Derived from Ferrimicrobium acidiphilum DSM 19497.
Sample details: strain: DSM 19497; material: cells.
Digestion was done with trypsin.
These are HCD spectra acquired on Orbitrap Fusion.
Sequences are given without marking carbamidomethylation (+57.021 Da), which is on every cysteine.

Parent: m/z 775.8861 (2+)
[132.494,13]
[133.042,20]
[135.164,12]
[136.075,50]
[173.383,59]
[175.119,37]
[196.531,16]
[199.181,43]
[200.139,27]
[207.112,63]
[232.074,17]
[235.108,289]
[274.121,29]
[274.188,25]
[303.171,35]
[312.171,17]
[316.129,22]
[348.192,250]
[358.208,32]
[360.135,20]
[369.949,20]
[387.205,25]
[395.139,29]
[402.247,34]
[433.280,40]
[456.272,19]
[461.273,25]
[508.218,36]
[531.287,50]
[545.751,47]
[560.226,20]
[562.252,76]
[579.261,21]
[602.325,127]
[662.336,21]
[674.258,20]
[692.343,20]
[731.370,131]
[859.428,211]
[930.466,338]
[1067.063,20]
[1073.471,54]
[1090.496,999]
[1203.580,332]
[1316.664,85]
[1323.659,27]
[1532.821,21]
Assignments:
Imm-C(cam) 133.042
Imm-Y 136.075
y1 175.119
a2 207.112
internal-CA 232.074
b2 235.108
internal-IC 274.121
y2 274.188
b3 348.192
internal-CAQ 360.135
internal-LIC 387.205
y3 402.247
a4 433.280
b4 461.273
y4 531.287
y9²⁺ 545.751
y5 602.325
b6 692.343
y6 731.370
y7 859.428
y8 930.466
y9-NH3 1073.471
y9 1090.496
y10 1203.580
y11 1316.664
Match: YALICAQEAEQVR
Match confidence: 99%
Modified residues: only the fixed ones
Chemical formula: C66H107N19O22S
Precursor mass error: +1.1 ppm
Backbone bonds with an ion: 11 of 12
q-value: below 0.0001
Source protein: Protein translocase subunit SecA (secA, A0A0D8FVV7)
Location: 531-543
Measured neutral mass: 1549.758 Da
Residues whose order the peaks leave open: Y1-A2